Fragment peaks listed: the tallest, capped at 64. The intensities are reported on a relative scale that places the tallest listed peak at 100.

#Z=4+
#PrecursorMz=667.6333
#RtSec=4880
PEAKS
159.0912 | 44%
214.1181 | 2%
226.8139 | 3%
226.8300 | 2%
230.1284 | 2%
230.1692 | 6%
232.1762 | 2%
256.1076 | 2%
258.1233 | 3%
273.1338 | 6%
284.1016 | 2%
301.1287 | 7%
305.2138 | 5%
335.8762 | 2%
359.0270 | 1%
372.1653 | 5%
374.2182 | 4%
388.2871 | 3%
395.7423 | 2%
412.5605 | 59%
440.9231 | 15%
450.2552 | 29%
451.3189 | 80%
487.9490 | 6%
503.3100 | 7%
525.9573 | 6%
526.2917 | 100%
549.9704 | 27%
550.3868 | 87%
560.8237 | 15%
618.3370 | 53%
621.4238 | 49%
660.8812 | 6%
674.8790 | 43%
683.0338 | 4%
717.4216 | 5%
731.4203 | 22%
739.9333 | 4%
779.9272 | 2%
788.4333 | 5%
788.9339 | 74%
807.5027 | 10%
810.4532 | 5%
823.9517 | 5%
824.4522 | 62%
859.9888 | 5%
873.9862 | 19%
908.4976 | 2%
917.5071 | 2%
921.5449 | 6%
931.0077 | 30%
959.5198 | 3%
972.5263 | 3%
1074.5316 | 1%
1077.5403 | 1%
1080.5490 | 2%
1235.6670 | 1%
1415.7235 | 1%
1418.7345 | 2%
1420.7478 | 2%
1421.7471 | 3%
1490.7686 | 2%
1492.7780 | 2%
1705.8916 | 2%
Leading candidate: [+304.2071]-K[+304.2071]MHDDLIDAVNWAVK[+304.2071] [99%]
Calculated monoisotopic mass: 2666.5036 Da
Precursor error: +0.2 ppm
Matched intensity: 89%
Peak assignments: 526.29: b8+++; 550.39: y2; 451.32: y1; 788.93: b8++; 824.45: b9++; 412.56: b5+++; 618.34: b5++; 621.42: y3; 159.09: immonium W; 674.88: b6++; 931.01: b11++; 450.26: b6+++; 549.97: b9+++; 731.42: b7++; 873.99: b10++; 560.82: b4++; 807.50: y4; 503.31: b3++; 301.13: internal NW; 273.13: internal NW-CO; 921.54: y5; 487.95: b7+++; 305.21: tag ion; 372.17: internal NWA; 683.03: b12+++; 374.22: b4+++; 258.12: internal WA; 230.13: internal WA-CO; 779.93: b8-H2O++; 395.74: y4-NH3++; 214.12: internal VN; 335.88: b3+++; 1235.67: b5

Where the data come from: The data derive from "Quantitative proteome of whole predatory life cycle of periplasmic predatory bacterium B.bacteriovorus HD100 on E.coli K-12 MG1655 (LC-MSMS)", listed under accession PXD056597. Source species: Bdellovibrio bacteriovorus HD100. The sample: strain: HD100 and K-12 MG1655; material: cell pellet; genotype: wild type; medium: Ca/HEPES buffer. Proteolytic enzyme: trypsin. The instrument used was Orbitrap Fusion Lumos.